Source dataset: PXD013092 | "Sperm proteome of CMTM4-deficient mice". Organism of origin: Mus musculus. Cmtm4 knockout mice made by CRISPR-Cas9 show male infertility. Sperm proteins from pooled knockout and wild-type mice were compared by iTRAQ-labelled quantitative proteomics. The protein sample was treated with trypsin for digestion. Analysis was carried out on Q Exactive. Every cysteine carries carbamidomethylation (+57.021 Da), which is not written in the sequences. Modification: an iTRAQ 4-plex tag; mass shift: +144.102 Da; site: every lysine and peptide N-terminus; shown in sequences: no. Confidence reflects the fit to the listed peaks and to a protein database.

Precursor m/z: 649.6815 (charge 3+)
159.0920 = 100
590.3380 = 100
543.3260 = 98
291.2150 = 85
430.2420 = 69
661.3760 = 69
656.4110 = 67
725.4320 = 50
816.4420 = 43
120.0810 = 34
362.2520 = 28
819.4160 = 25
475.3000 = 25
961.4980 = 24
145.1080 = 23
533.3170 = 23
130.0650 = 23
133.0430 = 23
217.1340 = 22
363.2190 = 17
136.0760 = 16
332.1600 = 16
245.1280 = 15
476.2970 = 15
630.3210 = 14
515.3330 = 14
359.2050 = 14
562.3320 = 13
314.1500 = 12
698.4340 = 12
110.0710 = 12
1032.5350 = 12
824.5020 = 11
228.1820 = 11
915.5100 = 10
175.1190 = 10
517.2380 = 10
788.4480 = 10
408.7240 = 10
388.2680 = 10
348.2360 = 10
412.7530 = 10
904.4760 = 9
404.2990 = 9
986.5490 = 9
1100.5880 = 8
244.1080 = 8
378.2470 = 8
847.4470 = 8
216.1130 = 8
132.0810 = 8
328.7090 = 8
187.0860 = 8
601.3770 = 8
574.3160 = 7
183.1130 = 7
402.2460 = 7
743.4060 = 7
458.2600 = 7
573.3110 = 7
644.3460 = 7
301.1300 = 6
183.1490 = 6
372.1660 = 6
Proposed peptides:
1) VDAILCVAGGWAGGNAK (0.99)
Molecular formula: C80[13C]6H139N23[15N]2O24S
Bonds covered: 15 of 16
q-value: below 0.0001
Protein match: Dihydropteridine reductase (Qdpr, Q8BVI4)
Position in protein: 77-93
Taxon: Mus musculus
Precursor neutral mass: 1946.023 Da
Order not shown by the fragments: V1-D2
Peak labels:
- y1, 291.2150
- y2, 362.2520
- y3, 476.2970
- y4, 533.3170
- y5, 590.3380
- y6, 661.3760
- y7, 847.4470
- y8, 904.4760
- y9, 961.4980
- y10, 1032.5350
- b2, 359.2050
- b3, 430.2420
- b4, 543.3260
- b5, 656.4110
- b6, 816.4420
- b7, 915.5100
- b8, 986.5490
- b10, 1100.5880
- y5-17, 573.3110
- y6-17, 644.3460
- a3, 402.2460
- a4, 515.3330
- a6, 788.4480
- internal-GW-28, 216.1130
- internal-GW, 244.1080
- internal-GGW, 301.1300
- internal-AGGW, 372.1660
- immonium C(cam), 133.0430
- immonium W, 159.0920
- intact tag, 145.1080